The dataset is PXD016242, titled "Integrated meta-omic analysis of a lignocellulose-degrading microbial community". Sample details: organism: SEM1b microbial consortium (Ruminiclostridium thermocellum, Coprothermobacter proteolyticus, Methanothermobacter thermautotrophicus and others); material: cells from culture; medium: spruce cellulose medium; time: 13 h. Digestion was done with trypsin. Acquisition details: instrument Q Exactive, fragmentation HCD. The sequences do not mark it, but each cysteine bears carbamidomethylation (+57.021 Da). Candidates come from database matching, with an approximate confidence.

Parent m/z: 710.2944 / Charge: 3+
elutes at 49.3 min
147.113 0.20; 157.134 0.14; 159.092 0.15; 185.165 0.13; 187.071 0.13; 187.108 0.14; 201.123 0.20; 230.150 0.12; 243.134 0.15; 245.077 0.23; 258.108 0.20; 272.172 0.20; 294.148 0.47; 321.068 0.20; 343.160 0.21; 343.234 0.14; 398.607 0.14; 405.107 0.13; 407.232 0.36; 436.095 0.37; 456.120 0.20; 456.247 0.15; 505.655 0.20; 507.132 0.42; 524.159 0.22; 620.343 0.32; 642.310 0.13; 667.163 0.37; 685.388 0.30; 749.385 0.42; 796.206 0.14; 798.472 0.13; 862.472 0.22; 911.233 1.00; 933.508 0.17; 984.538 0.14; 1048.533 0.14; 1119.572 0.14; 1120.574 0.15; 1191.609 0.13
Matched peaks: {"b7": 911.233, "y2": 294.148, "y6": 749.385, "b4": 507.132, "b3": 436.095, "b5": 667.163, "y3": 407.232, "y5": 620.343, "y6-CH4SO": 685.388, "internal-ED": 245.077, "y7": 862.472, "internal-ENV": 343.160, "y1": 147.113, "b2": 321.068, "internal-ADA": 258.108, "y8": 933.508, "internal-IE": 243.134, "y10+i": 1120.574, "internal-IENV": 456.247, "y9": 1048.533, "y3-CH4SO": 343.234, "y10": 1119.572, "b6": 796.206, "y9-CH4SO": 984.538, "internal-DA": 187.071, "internal-CED": 405.107, "y7-CH4SO": 798.472, "y2-CH4SO": 230.150}
Proposed sequence: CCDACEDVADAIENVIM[Oxidation]K
Confidence in the match: firm
Modified residues: oxidation on M17
Calculated monoisotopic mass: 2127.8581 Da
Precursor mass error: +1.5 ppm
Share of listed intensity explained: 78%
Measured neutral mass: 2127.861 Da
Order taken from the database: N14-V15